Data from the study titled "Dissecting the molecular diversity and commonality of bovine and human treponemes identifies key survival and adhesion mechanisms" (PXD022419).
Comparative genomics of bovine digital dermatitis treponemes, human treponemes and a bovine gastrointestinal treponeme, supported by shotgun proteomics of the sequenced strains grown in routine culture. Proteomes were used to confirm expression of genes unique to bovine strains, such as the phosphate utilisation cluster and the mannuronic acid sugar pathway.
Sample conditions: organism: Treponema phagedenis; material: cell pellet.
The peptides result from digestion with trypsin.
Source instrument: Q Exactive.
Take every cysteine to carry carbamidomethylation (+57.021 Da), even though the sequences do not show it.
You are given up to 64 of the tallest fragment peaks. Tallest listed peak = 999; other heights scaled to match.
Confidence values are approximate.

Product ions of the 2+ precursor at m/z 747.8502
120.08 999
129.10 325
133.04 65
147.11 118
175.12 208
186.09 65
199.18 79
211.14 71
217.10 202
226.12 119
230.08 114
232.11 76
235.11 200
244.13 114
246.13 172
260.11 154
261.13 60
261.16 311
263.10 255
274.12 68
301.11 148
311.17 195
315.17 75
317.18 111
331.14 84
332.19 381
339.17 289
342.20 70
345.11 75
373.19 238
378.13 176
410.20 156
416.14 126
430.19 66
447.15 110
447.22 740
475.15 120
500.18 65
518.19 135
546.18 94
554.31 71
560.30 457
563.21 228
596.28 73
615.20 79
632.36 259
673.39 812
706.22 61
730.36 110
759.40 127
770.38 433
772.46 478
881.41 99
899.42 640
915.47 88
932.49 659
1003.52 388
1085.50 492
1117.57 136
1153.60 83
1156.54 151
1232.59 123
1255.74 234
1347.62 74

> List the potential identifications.
FDDNACVLIDANK
Estimated probability: 99%
Runners-up: none found

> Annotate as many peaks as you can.
immonium F 120.08
y1-H2O 129.10
immonium C(cam) 133.04
y1 147.11
int. NA 186.09
int. DN 230.08
int. CV-CO 232.11
a2 235.11
y2-NH3 244.13
int. CV 260.11
y2 261.16
b2 263.10
int. DNA 301.11
y3-NH3 315.17
int. ACV 331.14
y3 332.19
int. LID 342.20
int. DDN 345.11
int. CVL 373.19
b3 378.13
int. DDNA 416.14
y4-NH3 430.19
y4 447.22
b4-NH3 475.15
b5-NH3 546.18
y5 560.30
b5 563.21
y6 673.39
b6-NH3 706.22
y7 772.46
y8-NH3 915.47
y8 932.49
y9 1003.52
y10 1117.57
y11 1232.59
y12 1347.62

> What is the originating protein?
Large ribosomal subunit protein uL14 (rplN, A0A0B7H2R9, Treponema phagedenis), residues 79 to 91.

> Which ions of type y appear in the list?
y1, y2, y3, y4, y5, y6, y7, y8, y9, y10, y11 and y12.